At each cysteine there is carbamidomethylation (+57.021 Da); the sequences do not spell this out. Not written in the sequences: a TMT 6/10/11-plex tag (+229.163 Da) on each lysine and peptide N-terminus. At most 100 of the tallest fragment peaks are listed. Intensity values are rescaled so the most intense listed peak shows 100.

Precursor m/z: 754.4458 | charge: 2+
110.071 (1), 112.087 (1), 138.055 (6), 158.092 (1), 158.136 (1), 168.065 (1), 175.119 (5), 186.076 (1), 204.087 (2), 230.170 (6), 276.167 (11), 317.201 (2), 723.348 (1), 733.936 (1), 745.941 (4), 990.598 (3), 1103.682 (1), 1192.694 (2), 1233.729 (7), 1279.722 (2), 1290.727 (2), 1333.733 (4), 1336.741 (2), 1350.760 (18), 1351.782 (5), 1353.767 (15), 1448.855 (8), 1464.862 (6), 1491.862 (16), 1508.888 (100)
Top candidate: STTNKLETR [0.90]
Modifications: only the fixed ones | Chemical formula: C58[13C]8H116N16[15N]2O21 | Monoisotopic mass: 1506.8772 Da | Precursor error: -0.1 ppm | Bonds covered: 5 of 8 | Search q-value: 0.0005 | Source protein: Plakophilin-1 (PKP1, Q13835) | Residues whose order the peaks leave open: T2-K5
Interpreted peaks:
mz,ion
112.087,immonium R-NH3
158.092,y1-NH3
175.119,y1
230.170,tag ion
276.167,y2
317.201,b1
990.598,b5
1103.682,b6

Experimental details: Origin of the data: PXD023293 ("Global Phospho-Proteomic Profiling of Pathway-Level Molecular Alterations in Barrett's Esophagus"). The analysed material came from Homo sapiens. Sample conditions: material: esophageal biopsy; multiplexed: Barrett's esophagus, paired adjacent normal and non-Barrett's control biopsies. Enzymatic digestion was performed using trypsin. MS/MS acquired on Q Exactive HF-X. The software merged each recognised isotope cluster into one peak at charge 1.